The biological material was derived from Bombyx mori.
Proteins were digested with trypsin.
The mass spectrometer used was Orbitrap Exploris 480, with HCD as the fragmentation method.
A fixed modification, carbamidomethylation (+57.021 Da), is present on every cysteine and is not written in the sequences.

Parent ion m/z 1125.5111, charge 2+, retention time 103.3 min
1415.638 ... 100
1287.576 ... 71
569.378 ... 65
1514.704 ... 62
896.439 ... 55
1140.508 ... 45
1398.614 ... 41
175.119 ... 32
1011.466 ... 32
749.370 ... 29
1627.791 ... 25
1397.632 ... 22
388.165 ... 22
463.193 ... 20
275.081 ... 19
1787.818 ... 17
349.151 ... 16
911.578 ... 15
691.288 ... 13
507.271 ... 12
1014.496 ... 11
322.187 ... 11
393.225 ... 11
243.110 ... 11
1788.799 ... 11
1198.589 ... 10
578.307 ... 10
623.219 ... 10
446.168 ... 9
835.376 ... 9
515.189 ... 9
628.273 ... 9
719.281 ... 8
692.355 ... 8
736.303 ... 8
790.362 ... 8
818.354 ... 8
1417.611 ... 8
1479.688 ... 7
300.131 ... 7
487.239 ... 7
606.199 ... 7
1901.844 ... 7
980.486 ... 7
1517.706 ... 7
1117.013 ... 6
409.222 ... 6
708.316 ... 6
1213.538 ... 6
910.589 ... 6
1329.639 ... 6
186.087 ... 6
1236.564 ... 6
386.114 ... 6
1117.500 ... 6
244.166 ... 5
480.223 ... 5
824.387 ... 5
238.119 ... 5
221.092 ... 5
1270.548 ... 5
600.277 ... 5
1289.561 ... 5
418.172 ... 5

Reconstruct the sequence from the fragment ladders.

Precursor at m/z 1125.5111 and 2+, hence neutral mass 2249.008 Da.

With water plus a proton (19.018) as the starting point, the y ladder from the C-terminus reads:
y1 175.119: +156.101 = R
y2 322.187: +147.068 = F
y3 393.225: +71.038 = A
y4 507.271: +114.046 = N
y5 578.307: +71.036 = A
y6 692.355: +114.048 = N
y7 749.370: +57.015 = G
y8 896.439: +147.069 = F
y9 1011.466: +115.027 = D
y10 1140.508: +129.042 = E
y11 1287.576: +147.068 = F
y12 1415.638: +128.062 = Q
y13 1514.704: +99.066 = V
y14 1627.791: +113.087 = L/I
y15 1787.818: +160.027 = C(+57.02)
Remainder from the last y ion to MH+: 462.20 = an unresolved gap

b ladder, starting at 1.007 for a proton, read from the N-terminus:
b2 221.092: +220.085 = maybe G + Y; order not shown
b3 349.151: +128.059 = Q
b4 463.193: +114.042 = N
b5 623.219: +160.026 = C(+57.02)
b6 736.303: +113.084 = L/I
b7 835.376: +99.073 = V

Combined: <gap 220.085>QNCLVQFEDFGNANAFR. These steps give only the mass of each gap. L is written for L/I.

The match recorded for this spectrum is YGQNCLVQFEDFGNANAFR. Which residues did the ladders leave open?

220.085 = YG (calculated 220.085)
Total: 2248.996 Da calculated, 2249.008 Da from the precursor.

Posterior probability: 99%
Identified fragments: 175.12 = y1, 186.09 = internal GQ, 221.09 = b2, 243.11 = internal QN, 275.08 = internal NC, 300.13 = internal GQN, 322.19 = y2, 349.15 = b3, 388.17 = internal NCL, 393.23 = y3, 446.17 = b4-NH3, 463.19 = b4, 507.27 = y4, 578.31 = y5, 606.20 = b5-NH3, 623.22 = b5, 692.36 = y6, 708.32 = y12^2, 719.28 = b6-NH3, 736.30 = b6, 749.37 = y7, 818.35 = b7-NH3, 835.38 = b7, 896.44 = y8, 1011.47 = y9, 1140.51 = y10, 1270.55 = y11-NH3, 1287.58 = y11, 1397.63 = y12-H2O, 1398.61 = y12-NH3, 1415.64 = y12, 1514.70 = y13, 1627.79 = y14, 1787.82 = y15